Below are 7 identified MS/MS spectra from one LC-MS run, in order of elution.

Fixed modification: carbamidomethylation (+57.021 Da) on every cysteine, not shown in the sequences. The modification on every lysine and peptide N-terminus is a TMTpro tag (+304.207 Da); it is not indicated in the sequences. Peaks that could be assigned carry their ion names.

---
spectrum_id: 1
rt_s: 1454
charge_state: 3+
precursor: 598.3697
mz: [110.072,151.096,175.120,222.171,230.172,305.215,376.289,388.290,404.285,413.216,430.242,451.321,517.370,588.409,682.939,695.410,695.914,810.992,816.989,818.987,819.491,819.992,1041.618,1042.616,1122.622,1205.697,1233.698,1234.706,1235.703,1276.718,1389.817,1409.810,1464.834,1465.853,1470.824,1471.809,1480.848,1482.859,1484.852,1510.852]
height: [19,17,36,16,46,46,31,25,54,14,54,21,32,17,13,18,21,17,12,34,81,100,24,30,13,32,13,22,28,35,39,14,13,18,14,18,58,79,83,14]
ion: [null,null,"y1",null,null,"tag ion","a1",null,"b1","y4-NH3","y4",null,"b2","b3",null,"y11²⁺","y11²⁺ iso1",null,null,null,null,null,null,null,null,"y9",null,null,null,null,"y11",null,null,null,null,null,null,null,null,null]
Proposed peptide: VLAGSAQKPASR - 90%
PTMs: only the fixed ones | Formula: C66[13C]14H139N19[15N]4O22 | Calculated monoisotopic mass: 1792.0816 Da | Protein match: Pyruvate dehydrogenase E1 component subunit alpha, somatic form, mitochondrial (Pdha1, P35486)

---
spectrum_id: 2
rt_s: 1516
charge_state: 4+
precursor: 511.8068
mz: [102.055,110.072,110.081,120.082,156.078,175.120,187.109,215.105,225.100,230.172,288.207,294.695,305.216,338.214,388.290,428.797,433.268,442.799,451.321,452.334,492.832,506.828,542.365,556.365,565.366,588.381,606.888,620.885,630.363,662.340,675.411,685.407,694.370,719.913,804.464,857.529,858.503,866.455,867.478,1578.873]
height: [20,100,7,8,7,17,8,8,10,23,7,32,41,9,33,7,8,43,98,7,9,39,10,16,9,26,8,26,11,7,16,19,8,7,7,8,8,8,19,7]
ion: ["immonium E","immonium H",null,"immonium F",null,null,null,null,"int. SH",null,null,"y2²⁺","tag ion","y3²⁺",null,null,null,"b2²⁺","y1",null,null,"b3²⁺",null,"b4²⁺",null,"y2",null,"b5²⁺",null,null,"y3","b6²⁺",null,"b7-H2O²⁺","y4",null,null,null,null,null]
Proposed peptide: FKQVEESHK - 99%
PTMs: only the fixed ones | Formula: C74[13C]21H153N17[15N]6O25 | Calculated monoisotopic mass: 2043.1935 Da | Protein match: Noelin (Olfm1, O88998)

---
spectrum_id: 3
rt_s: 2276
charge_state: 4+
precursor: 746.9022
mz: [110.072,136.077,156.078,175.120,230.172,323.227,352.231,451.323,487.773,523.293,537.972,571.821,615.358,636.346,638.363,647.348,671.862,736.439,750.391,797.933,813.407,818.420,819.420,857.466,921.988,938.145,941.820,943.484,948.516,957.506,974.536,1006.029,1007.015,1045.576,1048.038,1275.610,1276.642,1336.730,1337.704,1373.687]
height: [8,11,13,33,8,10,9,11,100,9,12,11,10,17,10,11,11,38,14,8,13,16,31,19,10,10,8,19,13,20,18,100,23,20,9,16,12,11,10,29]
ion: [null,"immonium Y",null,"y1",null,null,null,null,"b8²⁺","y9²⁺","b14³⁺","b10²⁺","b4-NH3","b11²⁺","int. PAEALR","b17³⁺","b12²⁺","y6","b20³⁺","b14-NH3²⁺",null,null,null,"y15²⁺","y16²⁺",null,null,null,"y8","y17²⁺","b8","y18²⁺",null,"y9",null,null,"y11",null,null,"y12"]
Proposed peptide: RGGGVGADPAEALRPACPPDYTLALR - 90%
PTMs: only the fixed ones | Formula: C123[13C]7H211N37[15N]2O39S | Calculated monoisotopic mass: 2983.5623 Da | Protein match: Neuroligin-2 (Nlgn2, Q69ZK9)

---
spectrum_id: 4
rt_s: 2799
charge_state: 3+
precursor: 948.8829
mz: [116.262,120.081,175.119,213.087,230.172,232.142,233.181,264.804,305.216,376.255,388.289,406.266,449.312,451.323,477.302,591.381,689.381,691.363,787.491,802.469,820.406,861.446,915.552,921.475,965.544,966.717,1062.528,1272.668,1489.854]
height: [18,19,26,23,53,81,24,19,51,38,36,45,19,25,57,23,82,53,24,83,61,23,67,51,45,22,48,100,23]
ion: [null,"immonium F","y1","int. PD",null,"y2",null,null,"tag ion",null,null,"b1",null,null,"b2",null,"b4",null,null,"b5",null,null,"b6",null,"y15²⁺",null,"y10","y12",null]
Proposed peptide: TAPDLLPQKPLPASAFIEDGR - 90%
PTMs: only the fixed ones | Formula: C117[13C]14H212N28[15N]4O37 | Calculated monoisotopic mass: 2843.6042 Da | Protein match: Receptor-type tyrosine-protein phosphatase F (Ptprf, A2A8L5)

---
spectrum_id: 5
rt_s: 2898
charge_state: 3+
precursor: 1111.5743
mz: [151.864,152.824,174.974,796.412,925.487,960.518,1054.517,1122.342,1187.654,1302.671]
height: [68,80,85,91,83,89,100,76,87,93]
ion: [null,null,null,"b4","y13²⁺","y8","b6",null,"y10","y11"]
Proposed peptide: QAEYEELMGQKDDLNSQLQESLR - 90%
PTMs: only the fixed ones | Formula: C129[13C]14H232N34[15N]4O50S | Calculated monoisotopic mass: 3331.6851 Da | Protein match: GRIP1-associated protein 1 (Gripap1, Q8VD04)

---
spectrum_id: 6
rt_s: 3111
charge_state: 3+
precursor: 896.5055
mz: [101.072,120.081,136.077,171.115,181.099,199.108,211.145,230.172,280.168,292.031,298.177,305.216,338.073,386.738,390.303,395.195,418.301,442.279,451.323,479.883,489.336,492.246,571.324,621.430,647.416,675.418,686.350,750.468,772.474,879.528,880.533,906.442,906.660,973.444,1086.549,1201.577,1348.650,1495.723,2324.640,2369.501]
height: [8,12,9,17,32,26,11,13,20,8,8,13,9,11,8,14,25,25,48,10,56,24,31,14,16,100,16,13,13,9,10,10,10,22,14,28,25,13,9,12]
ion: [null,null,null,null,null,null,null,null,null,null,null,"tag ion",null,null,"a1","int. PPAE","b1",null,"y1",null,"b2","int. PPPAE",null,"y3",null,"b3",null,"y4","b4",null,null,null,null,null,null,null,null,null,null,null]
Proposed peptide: IAWPPPAELGGSGSALEEGIK - 90%
PTMs: only the fixed ones | Formula: C110[13C]14H197N25[15N]4O36 | Calculated monoisotopic mass: 2686.4827 Da | Protein match: LIM domain and actin-binding protein 1 (Lima1, Q9ERG0)

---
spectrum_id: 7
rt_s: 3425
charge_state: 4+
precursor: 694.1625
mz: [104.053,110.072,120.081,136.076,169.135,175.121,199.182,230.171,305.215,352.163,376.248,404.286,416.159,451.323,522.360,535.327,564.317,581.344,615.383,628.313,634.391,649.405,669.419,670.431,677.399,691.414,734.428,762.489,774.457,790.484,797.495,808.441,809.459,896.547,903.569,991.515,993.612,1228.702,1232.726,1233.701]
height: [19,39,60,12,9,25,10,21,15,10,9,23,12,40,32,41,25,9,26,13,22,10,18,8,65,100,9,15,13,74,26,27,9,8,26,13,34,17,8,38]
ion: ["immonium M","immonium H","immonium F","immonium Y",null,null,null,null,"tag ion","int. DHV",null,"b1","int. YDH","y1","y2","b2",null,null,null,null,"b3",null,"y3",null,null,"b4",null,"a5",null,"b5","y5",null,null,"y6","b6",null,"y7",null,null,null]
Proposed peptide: VMVGVIILYDHVHPVGAFAK - 99%
PTMs: only the fixed ones | Formula: C119[13C]14H211N27[15N]4O30S | Calculated monoisotopic mass: 2772.6010 Da | Protein match: CYFIP-related Rac1 interactor B (Cyrib, Q921M7)

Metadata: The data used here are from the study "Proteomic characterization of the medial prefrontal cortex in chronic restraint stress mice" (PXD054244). Sample origin: Mus musculus. Recorded for this sample: material: medial prefrontal cortex. Enzymatic digestion was performed using trypsin. The spectra were recorded on Orbitrap Fusion Lumos.